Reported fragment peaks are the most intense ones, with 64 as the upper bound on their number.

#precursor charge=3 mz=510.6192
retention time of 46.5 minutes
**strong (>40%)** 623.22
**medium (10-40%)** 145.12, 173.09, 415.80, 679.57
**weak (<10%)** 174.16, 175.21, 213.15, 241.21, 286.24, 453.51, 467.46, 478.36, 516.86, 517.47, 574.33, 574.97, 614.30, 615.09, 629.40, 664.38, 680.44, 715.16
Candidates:
1. TALPDVIRGEVGFR (confidence 99%)
Mods: none | Molecular formula: C68H112N20O20 | Calculated monoisotopic mass: 1528.8362 Da | Backbone bonds with an ion: 8 of 13 | Protein's organism: Ruminiclostridium cellulolyticum | Observed mass: 1528.836 Da | Stretches of unproven order: V6-R8, G9-E10, V11-F13
Ions assigned:
145.12	a2
173.09	b2
175.21	y1
286.24	b3
415.80	y11^3
478.36	y4
516.86	y9^2
574.33	y10^2
623.22	y11^2
664.38	y6
679.57	y12^2
715.16	y13^2

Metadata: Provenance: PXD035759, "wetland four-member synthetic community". The sample: organism: Ruminiclostridium cellulolyticum + Desulfovibrio vulgaris + Methanospirillum hungatei + Methanosaeta concilii; strain: H10 + Hildenborough + JF-1 + GP6; material: cells (quad-culture cell pellet); medium: modified VM medium with 10 g/L cellulose. The proteins underwent trypsin digestion. Precursors were fragmented using HCD; instrument: LTQ Orbitrap Elite. Low-resolution MS/MS; allow 0.5 m/z on fragment masses.